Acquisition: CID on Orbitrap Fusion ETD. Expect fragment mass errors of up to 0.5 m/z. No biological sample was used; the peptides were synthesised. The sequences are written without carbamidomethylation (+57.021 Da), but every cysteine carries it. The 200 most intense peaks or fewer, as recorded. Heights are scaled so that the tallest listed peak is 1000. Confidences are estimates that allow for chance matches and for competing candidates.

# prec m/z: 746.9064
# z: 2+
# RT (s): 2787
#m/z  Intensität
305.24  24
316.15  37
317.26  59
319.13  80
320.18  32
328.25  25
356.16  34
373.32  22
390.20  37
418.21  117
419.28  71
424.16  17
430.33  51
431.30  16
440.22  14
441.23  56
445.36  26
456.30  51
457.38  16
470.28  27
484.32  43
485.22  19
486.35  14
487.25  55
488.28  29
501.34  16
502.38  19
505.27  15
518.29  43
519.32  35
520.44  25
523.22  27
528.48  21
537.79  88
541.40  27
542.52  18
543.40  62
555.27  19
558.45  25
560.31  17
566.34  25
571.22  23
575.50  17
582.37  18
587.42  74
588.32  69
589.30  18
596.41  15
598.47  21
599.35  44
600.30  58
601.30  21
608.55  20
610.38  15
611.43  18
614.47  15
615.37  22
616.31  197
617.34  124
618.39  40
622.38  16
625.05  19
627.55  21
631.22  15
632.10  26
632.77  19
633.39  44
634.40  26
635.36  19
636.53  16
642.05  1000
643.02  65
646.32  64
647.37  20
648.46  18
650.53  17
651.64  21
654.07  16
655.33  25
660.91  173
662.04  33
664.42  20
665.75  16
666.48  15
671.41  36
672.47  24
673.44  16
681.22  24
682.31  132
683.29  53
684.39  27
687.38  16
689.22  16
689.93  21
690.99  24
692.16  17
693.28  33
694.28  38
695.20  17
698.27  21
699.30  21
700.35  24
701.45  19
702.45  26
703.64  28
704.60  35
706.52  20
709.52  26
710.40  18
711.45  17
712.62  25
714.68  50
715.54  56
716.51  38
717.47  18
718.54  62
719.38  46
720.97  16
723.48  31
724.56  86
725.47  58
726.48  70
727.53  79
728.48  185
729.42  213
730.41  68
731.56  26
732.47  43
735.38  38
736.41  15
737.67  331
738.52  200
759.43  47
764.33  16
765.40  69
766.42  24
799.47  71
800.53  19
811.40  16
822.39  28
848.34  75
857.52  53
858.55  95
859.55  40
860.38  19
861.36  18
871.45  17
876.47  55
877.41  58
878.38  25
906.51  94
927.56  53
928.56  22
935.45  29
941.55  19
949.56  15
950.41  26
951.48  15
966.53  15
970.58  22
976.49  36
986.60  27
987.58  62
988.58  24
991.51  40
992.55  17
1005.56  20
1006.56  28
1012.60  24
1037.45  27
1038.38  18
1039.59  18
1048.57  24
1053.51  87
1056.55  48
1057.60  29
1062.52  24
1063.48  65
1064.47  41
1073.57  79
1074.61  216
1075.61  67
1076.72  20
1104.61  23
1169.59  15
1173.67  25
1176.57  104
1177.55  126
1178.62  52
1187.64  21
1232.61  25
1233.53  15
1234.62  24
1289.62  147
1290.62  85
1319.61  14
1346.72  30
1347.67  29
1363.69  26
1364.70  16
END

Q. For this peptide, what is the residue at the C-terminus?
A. Lysine, symbol K.

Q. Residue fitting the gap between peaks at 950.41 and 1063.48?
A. The spacing of 113.07 matches leucine or isoleucine (L/I), whose residue mass is 113.08.

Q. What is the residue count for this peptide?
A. Number of residues: 14.

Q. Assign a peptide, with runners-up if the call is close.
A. (-17.03)-QVPEEQAGQLLLGK (prob. 99%)

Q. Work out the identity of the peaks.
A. 317.26 = y3, 430.33 = y4, 543.40 = y5, 671.41 = y6, 728.48 = y7, 799.47 = y8, 927.56 = y9, 1056.55 = y10, 642.05 = y12++, 566.34 = b5, 694.28 = b6, 765.40 = b7, 822.39 = b8, 950.41 = b9, 1063.48 = b10, 1176.57 = b11, 1289.62 = b12, 1346.72 = b13, 737.67 = parent-H2O++, 431.30 = y4 isotope, 695.20 = b6 isotope, 766.42 = b7 isotope, 800.53 = y8 isotope, 928.56 = y9 isotope, 951.48 = b9 isotope, 1057.60 = y10 isotope, 1064.47 = b10 isotope, 1290.62 = b12 isotope, 1347.67 = b13 isotope

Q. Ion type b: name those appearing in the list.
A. b5, b6, b7, b8, b9, b10, b11, b12 and b13.

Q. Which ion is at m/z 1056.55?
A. m/z 1056.55 is identified as y10, representing the last 10 residues (EQAGQLLLGK), charge 1+.

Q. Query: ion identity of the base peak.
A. m/z 642.05 is assigned as y12++, that is, the last 12 residues (PEEQAGQLLLGK), charge 2+.

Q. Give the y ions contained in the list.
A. y3, y4, y5, y6, y7, y8, y9, y10 and y12.